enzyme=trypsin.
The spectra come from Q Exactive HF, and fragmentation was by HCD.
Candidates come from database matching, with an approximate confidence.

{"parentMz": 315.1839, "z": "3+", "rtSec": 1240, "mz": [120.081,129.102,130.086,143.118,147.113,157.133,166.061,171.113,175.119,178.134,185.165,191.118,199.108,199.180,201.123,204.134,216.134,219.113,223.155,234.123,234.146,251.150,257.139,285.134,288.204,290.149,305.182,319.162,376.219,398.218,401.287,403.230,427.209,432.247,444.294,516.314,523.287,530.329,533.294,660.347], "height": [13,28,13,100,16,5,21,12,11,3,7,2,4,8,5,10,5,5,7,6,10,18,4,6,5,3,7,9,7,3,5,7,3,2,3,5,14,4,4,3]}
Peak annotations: {"y1 +K": 147.113, "y2 +S": 234.146, "y3 +A": 305.182, "y4 +A": 376.219, "y5 +F": 523.287, "y6 +H": 660.347, "b2 +GI": 171.113, "y1-H2O": 129.102, "y1-NH3": 130.086, "y2-H2O": 216.134, "a2": 143.118, "internal FA-CO": 191.118, "internal FA": 219.113, "internal IH-CO": 223.155, "internal IH": 251.150, "internal HF-CO": 257.139, "internal HF": 285.134, "internal FAA": 290.149, "internal IHF": 398.218, "internal HFAA": 427.209, "imm. F": 120.081}
Best match: GIIHFAASK
Match probability: 0.99
Mods: none; Formula: C44H70N12O11; Theoretical neutral mass: 942.5287 Da; Neutral mass: 942.530 Da